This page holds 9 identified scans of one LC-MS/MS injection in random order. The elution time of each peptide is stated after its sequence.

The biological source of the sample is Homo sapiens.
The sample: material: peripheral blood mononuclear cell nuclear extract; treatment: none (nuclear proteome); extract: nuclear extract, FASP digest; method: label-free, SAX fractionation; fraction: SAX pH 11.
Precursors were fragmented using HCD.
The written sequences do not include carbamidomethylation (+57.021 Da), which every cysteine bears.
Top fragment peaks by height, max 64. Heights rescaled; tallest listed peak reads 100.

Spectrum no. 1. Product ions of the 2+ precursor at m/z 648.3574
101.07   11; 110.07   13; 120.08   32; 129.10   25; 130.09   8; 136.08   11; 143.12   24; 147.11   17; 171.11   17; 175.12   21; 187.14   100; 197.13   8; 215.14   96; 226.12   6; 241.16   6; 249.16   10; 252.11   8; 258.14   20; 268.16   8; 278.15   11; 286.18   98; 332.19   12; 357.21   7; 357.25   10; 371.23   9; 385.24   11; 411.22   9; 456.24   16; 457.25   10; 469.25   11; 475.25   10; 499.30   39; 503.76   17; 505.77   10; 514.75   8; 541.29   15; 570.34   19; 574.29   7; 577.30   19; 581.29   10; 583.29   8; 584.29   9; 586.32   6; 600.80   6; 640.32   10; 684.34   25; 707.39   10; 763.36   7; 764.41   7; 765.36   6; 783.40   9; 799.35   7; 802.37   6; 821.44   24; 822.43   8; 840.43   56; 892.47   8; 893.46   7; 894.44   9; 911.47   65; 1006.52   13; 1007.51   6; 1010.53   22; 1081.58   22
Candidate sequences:
1) TLAVAGVTNHGQK (confidence 0.99)
Interpreted peaks: 101.07 imm(Q), 110.07 imm(H), 129.10 y1-18, 130.09 y1-17, 143.12 int. AV-28, 147.11 y1, 171.11 int. AV, 187.14 a2, 197.13 b2-18, 215.14 b2, 252.11 int. NH, 258.14 y2-17, 268.16 b3-18, 286.18 b3, 332.19 y3, 357.25 a4, 385.24 b4, 456.24 y9^2, 469.25 y4, 505.77 y10^2, 541.29 y11^2, 583.29 y5, 684.34 y6, 783.40 y7, 822.43 y8-18, 840.43 y8, 893.46 y9-18, 894.44 y9-17, 911.47 y9, 1010.53 y10, 1081.58 y11
Elution time: 44.0 minutes

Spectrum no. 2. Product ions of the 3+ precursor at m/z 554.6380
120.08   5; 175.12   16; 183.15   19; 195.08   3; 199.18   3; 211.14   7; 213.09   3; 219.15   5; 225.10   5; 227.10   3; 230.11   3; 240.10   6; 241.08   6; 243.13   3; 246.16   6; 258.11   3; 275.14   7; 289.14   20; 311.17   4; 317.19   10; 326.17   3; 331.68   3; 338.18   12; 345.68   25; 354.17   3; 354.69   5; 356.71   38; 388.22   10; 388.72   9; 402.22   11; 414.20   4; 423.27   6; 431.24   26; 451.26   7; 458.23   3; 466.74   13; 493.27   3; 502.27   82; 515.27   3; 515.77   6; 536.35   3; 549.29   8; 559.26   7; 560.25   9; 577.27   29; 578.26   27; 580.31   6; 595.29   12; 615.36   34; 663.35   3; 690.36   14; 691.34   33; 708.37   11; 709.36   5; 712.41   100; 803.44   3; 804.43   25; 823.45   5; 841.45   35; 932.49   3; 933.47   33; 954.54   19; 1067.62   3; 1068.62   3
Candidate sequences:
1) QEISHLIEPLANAAR (confidence 0.99)
Interpreted peaks: 175.12 y1, 183.15 int. PL-28, 211.14 int. PL, 225.10 int. SH, 227.10 int. EP, 230.11 a2, 240.10 b2-18, 241.08 b2-17, 243.13 int. EI, 246.16 y2, 258.11 b2, 289.14 b5-18^2, 317.19 y3, 338.18 int. ISH, 345.68 b6-18^2, 354.17 b3-17, 354.69 b6^2, 356.71 y7^2, 402.22 b7-18^2, 414.20 y4-17, 431.24 y4, 451.26 int. ISHL, 458.23 b4, 466.74 b8-18^2, 493.27 int. HLIE, 502.27 y5, 515.27 b9-18^2, 577.27 b5-18, 578.26 b5-17, 595.29 b5, 615.36 y6, 690.36 b6-18, 691.34 b6-17, 708.37 b6, 712.41 y7, 803.44 b7-18, 804.43 b7-17, 823.45 y8-18, 841.45 y8, 932.49 b8-18, 933.47 b8-17, 954.54 y9, 1067.62 y10, 1068.62 y10 isotope
Elution time: 204.8 minutes

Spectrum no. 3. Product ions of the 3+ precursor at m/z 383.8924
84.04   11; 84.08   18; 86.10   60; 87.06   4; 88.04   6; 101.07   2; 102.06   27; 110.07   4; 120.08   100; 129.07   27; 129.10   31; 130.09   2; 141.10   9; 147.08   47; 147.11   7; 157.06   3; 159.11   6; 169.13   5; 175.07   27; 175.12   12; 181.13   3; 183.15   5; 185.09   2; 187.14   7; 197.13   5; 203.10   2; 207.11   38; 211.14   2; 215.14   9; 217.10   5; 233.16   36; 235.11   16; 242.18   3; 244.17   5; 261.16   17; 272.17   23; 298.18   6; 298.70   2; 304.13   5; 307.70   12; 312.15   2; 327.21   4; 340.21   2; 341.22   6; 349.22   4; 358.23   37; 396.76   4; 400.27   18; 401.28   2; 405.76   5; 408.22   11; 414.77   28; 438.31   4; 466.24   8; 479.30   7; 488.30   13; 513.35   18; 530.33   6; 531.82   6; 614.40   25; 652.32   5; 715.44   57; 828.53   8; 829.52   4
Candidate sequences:
1) SSFLTTLKPR (confidence 0.99)
Interpreted peaks: 84.08 imm(K-17), 86.10 imm(L/I), 120.08 imm(F), 147.08 a2, 157.06 b2-18, 175.07 b2, 175.12 y1, 185.09 int. TT-18, 187.14 int. LT-28, 197.13 int. LT-18, 203.10 int. TT, 207.11 int. SF-28, 215.14 int. LT, 217.10 int. SF-18, 233.16 int. FL-28, 235.11 int. SF, 242.18 int. LK, 261.16 int. FL, 272.17 y2, 298.70 y5-18^2, 304.13 b3-18, 307.70 y5^2, 349.22 y6-18^2, 358.23 y6^2, 400.27 y3, 405.76 y7-18^2, 414.77 y7^2, 479.30 y8-18^2, 488.30 y8^2, 513.35 y4, 531.82 y9^2, 614.40 y5, 715.44 y6, 828.53 y7
Elution time: 115.0 minutes

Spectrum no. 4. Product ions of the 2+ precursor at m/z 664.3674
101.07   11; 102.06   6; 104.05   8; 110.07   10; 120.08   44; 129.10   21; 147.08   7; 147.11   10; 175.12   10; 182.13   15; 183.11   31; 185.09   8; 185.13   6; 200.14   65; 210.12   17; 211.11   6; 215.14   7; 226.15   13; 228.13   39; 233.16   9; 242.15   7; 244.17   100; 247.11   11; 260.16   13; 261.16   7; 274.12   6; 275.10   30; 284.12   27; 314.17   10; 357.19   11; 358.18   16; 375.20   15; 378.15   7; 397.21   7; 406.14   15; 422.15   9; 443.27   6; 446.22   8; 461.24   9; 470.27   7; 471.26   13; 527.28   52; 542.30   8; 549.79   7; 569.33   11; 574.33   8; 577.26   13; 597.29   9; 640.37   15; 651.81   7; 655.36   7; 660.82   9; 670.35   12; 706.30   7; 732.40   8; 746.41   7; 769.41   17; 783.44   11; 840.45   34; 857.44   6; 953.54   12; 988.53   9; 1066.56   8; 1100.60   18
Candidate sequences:
1) QVFLAEIPADPK (confidence 0.99)
Interpreted peaks: 101.07 a1, 102.06 imm(E), 120.08 imm(F), 129.10 y1-18, 147.11 y1, 185.13 int. LA, 200.14 a2, 210.12 b2-18, 211.11 b2-17, 226.15 y2-18, 228.13 b2, 233.16 int. FL-28, 244.17 y2, 261.16 int. FL, 284.12 int. PAD, 314.17 int. LAE, 357.19 b3-18, 358.18 b3-17, 375.20 b3, 397.21 int. IPAD, 461.24 int. FLAE, 470.27 b4-18, 471.26 b4-17, 527.28 y5, 542.30 b5-17, 640.37 y6, 655.36 prec-18^2, 670.35 b6-18, 769.41 y7, 783.44 b7-18, 840.45 y8, 953.54 y9, 1066.56 b10-18, 1100.60 y10
Elution time: 211.1 minutes

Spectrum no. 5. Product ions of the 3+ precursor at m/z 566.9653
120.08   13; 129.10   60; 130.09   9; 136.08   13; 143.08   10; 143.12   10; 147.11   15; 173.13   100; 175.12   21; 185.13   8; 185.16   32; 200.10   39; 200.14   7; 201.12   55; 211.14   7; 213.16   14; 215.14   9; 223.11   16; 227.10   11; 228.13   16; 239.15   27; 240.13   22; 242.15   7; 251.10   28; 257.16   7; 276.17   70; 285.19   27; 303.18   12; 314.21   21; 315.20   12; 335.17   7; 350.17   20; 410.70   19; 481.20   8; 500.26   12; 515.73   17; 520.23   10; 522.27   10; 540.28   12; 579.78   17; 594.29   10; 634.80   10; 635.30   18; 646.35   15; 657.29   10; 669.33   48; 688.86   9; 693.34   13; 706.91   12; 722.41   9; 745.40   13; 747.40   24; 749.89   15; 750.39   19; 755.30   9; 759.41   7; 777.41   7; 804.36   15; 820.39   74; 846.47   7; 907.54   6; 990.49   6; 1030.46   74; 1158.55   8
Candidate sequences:
1) SLLVQKPEFHEDTR (confidence 0.99)
Interpreted peaks: 120.08 imm(F), 173.13 a2, 175.12 y1, 201.12 b2, 276.17 y2, 314.21 b3, 500.26 y12^3, 515.73 y8^2, 520.23 y4, 579.78 y9^2, 634.80 y10-18^2, 635.30 y10-17^2, 657.29 y5, 693.34 y11^2, 749.89 y12^2, 750.39 y12^2 isotope, 755.30 int. PEFHED, 804.36 y6, 1030.46 y8, 1158.55 y9
Elution time: 103.1 minutes

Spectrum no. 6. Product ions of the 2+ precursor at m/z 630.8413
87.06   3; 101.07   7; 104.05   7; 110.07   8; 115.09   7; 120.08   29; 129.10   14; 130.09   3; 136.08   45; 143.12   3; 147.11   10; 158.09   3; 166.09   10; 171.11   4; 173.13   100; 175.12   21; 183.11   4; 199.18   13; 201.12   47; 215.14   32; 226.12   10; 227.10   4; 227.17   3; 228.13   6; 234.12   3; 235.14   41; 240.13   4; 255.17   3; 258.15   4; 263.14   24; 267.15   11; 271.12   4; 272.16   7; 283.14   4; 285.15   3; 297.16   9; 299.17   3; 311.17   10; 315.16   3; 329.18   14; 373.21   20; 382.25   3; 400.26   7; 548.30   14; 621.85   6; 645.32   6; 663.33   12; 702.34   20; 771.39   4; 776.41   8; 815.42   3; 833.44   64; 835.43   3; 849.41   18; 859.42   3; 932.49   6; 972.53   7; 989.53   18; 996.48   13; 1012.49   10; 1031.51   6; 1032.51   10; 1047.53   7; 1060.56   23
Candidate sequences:
1) SIAGVGLDSSNLK (confidence 0.99)
Interpreted peaks: 87.06 imm(N), 129.10 y1-18, 130.09 y1-17, 143.12 int. GL-28, 147.11 y1, 171.11 int. GL, 173.13 a2, 183.11 b2-18, 201.12 b2, 228.13 int. NL, 272.16 b3, 285.15 int. AGVG, 297.16 int. SNL-18, 311.17 b4-18, 315.16 int. SNL, 329.18 b4, 548.30 y5, 645.32 y6-18, 663.33 y6, 776.41 y7, 815.42 y8-18, 833.44 y8, 932.49 y9, 989.53 y10, 1060.56 y11
Elution time: 146.0 minutes

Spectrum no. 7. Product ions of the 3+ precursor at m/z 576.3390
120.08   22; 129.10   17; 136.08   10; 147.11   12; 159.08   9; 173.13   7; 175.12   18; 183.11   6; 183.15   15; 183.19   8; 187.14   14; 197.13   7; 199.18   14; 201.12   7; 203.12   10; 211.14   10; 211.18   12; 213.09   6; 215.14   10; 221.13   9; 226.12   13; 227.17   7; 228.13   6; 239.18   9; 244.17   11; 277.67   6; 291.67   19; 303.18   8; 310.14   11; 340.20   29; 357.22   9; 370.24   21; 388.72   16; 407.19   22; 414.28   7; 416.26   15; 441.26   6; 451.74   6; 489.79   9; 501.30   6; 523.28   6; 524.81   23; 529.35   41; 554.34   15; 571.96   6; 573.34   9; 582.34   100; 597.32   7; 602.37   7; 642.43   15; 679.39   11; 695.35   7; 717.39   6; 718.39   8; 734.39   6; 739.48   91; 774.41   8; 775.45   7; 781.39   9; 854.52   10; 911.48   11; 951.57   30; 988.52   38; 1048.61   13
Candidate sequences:
1) LSRPQPPPDPLLLQR (confidence 0.99)
Interpreted peaks: 173.13 a2, 175.12 y1, 183.11 b2-18, 183.15 int. PL-28, 199.18 int. LL-28, 201.12 b2, 211.14 int. PL, 213.09 int. PD, 226.12 int. PQ, 227.17 int. LL, 291.67 b5^2, 303.18 y2, 310.14 int. PPD, 340.20 b6^2, 357.22 b3, 370.24 y6^2, 388.72 b7^2, 407.19 int. PPPD, 416.26 y3, 524.81 y9^2, 529.35 y4, 554.34 a5, 573.34 y10^2, 582.34 b5, 642.43 y5, 679.39 b6, 739.48 y6, 854.52 y7, 951.57 y8, 988.52 b9, 1048.61 y9
Elution time: 179.1 minutes

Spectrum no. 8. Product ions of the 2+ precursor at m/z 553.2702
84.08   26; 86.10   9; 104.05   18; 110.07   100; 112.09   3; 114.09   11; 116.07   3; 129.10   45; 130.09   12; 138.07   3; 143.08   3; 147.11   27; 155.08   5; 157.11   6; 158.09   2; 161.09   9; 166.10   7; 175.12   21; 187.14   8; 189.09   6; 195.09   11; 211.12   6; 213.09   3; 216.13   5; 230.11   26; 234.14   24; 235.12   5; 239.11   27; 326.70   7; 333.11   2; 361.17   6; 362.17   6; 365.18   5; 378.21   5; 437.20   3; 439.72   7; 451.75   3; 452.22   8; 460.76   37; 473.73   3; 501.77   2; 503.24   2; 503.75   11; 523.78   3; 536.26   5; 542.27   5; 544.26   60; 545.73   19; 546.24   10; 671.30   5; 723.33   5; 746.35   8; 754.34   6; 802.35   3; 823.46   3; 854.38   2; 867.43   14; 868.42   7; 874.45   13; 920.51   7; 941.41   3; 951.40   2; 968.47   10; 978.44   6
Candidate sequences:
1) HTLNSTSMSK (confidence 0.99)
Interpreted peaks: 84.08 imm(K-17), 86.10 imm(L/I), 104.05 imm(M), 110.07 imm(H), 129.10 y1-18, 130.09 y1-17, 147.11 y1, 161.09 int. ST-28, 189.09 int. ST, 211.12 a2, 216.13 y2-18, 234.14 y2, 239.11 b2, 362.17 b7-18^2, 365.18 y3, 452.22 y4, 544.26 prec-18^2, 723.33 b7-18, 754.34 y7, 854.38 b8-18, 867.43 y8, 941.41 b9-18, 968.47 y9
Elution time: 17.8 minutes

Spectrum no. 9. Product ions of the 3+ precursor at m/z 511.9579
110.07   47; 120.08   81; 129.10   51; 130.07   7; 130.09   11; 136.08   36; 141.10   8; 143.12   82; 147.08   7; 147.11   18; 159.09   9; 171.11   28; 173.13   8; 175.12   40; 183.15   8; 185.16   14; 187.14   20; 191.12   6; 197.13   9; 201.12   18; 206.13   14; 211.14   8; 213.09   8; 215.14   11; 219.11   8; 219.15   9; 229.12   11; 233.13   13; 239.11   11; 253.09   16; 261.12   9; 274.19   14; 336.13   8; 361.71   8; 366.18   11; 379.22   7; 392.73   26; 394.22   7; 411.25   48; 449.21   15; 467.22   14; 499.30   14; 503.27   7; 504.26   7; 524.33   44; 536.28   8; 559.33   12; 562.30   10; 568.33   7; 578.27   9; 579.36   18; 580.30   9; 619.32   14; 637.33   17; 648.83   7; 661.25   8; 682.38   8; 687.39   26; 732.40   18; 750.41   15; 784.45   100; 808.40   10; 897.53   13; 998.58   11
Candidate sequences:
1) AVLDHTIPYLHVR (confidence 0.99)
Interpreted peaks: 110.07 imm(H), 136.08 imm(Y), 143.12 a2, 171.11 b2, 175.12 y1, 183.15 int. IP-28, 187.14 int. TI-28, 197.13 int. TI-18, 201.12 int. LD-28, 206.13 y3^2, 211.14 int. IP, 215.14 int. TI, 229.12 int. LD, 233.13 int. PY-28, 239.11 int. HT, 253.09 int. DH, 261.12 int. PY, 274.19 y2, 366.18 int. LDH, 392.73 y6^2, 394.22 y3-17, 411.25 y3, 467.22 int. LDHT, 524.33 y4, 536.28 b5, 568.33 y9^2, 619.32 b6-18, 637.33 b6, 682.38 y11^2, 687.39 y5, 732.40 b7-18, 750.41 b7, 784.45 y6, 897.53 y7, 998.58 y8
Elution time: 180.1 minutes